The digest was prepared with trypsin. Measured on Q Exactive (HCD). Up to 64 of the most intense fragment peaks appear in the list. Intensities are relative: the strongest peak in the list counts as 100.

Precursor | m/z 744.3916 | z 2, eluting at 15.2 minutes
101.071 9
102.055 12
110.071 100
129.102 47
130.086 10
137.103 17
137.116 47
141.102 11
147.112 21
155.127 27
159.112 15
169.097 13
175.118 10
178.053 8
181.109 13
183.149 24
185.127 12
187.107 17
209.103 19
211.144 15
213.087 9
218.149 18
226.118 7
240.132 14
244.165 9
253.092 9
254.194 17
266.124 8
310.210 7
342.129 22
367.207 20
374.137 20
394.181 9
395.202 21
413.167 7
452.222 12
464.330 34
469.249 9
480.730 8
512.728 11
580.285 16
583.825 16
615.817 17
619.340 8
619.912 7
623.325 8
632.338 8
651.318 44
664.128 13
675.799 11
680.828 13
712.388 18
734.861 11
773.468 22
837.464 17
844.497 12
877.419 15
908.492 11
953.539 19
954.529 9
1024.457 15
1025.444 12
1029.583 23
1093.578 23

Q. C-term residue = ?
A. Lysine, symbol K.

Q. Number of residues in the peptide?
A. Number of residues: 14.

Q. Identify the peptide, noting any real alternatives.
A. SVAHGQAPEM(ox)PLVK(+8)
Posterior probability: 99%

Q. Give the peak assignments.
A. 110.071 immonium H; 137.116 y1-H2O; 651.318 b7; 464.330 y4; 155.127 y1; 183.149 internal PL-CO; 1093.578 y10; 1029.583 y10-CH4SO; 395.202 b4; 367.207 a4; 374.137 internal PEM(ox); 209.103 internal AH; 712.388 prec-CH4SO^2+; 837.464 y7; 254.194 y2; 187.107 b2; 615.817 y11^2+; 583.825 y11-CH4SO^2+; 580.285 b6; 211.144 internal PL; 1024.457 b10; 877.419 b9; 159.112 a2; 240.132 b3-H2O; 181.109 internal AH-CO; 169.097 b2-H2O; 844.497 y8-CH4SO; 452.222 b5; 102.055 immonium E; 512.728 b10^2+; 908.492 y8; 394.181 internal AHGQ; 101.071 immonium Q; 266.124 internal AHG; 623.325 a7; 310.210 internal PLV